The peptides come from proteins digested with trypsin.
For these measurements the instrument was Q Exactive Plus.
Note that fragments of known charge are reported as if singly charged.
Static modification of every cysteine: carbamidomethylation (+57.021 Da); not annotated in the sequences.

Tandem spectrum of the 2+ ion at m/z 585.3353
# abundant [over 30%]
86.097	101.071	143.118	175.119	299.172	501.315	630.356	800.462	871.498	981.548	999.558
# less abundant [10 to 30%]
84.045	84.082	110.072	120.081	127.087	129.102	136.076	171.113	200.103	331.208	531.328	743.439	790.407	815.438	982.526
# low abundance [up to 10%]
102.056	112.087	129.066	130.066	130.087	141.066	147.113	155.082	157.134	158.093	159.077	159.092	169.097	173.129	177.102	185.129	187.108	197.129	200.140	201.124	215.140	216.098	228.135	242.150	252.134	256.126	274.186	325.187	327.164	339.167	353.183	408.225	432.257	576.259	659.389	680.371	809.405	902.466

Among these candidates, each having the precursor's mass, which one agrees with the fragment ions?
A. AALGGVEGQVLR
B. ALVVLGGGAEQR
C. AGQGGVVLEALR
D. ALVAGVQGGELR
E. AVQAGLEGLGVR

E, which is AVQAGLEGLGVR.

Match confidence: 0.99
Assigned peaks: [(175.119, "y_1"), (274.186, "y_2"), (331.208, "y_3"), (501.315, "y_5"), (630.356, "y_6"), (743.439, "y_7"), (800.462, "y_8"), (871.498, "y_9"), (999.558, "y_10"), (171.113, "b_2"), (299.172, "b_3"), (158.093, "y_1-NH3"), (981.548, "y_10-H2O"), (982.526, "y_10-NH3"), (353.183, "b_4-NH3"), (143.118, "a_2"), (129.066, "int. AG"), (200.103, "int. QA"), (200.140, "int. VQ-CO"), (228.135, "int. VQ"), (242.150, "int. AGL"), (84.045, "imm(E-H2O)"), (86.097, "imm(L/I)"), (101.071, "imm(Q)"), (102.056, "imm(E)"), (112.087, "imm(R-NH3)")]